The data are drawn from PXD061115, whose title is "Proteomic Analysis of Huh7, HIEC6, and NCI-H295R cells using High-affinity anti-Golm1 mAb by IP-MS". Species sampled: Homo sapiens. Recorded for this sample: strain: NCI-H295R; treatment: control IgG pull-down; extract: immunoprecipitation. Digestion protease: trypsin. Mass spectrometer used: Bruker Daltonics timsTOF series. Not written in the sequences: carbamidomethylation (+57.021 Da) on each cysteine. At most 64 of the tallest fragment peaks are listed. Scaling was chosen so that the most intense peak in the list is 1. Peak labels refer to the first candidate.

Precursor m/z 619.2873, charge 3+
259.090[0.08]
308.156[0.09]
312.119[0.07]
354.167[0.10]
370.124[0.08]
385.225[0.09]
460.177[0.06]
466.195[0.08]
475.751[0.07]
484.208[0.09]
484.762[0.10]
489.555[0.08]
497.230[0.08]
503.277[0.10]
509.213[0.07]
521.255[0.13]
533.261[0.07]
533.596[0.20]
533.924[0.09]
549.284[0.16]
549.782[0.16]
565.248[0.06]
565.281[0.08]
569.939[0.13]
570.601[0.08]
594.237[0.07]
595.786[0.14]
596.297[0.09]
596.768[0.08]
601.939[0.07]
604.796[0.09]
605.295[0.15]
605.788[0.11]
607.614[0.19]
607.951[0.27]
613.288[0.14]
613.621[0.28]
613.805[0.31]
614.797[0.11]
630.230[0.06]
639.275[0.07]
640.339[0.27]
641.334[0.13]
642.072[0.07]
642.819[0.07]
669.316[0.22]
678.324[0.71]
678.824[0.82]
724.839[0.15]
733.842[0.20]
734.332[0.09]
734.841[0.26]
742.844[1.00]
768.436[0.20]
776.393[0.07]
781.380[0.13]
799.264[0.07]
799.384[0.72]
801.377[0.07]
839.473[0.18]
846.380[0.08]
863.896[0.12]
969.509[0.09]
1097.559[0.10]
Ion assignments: 259.090 b2, 354.167 b3-18, 475.751 y8-18^2, 484.762 y8^2, 503.277 y4, 533.261 y13^3, 549.284 y9^2, 549.782 y9^2 13C, 604.796 y10-18^2, 605.295 y10-17^2, 613.288 precursor-18^3, 613.621 precursor-17^3, 613.805 y10^2, 640.339 y5, 669.316 y11-18^2, 678.324 y11^2, 678.824 y11^2 13C, 733.842 y12-18^2, 734.332 y12-17^2, 742.844 y12^2, 768.436 y6, 799.384 y13^2, 839.473 y7, 846.380 b14-18^2, 863.896 y14^2, 1097.559 y9
Proposed sequence: EQ[Deamidated]LEEEEEAKHNLEK
Probability correct: 98%
Molecular formula: C77H122N20O33 | Theoretical neutral mass: 1854.8483 Da | Intensity explained: 62% | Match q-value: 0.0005 | Protein: Myosin-9 (MYH9, P35579) | Position in protein: 1343-1357 | Order not shown by the fragments: N12-K15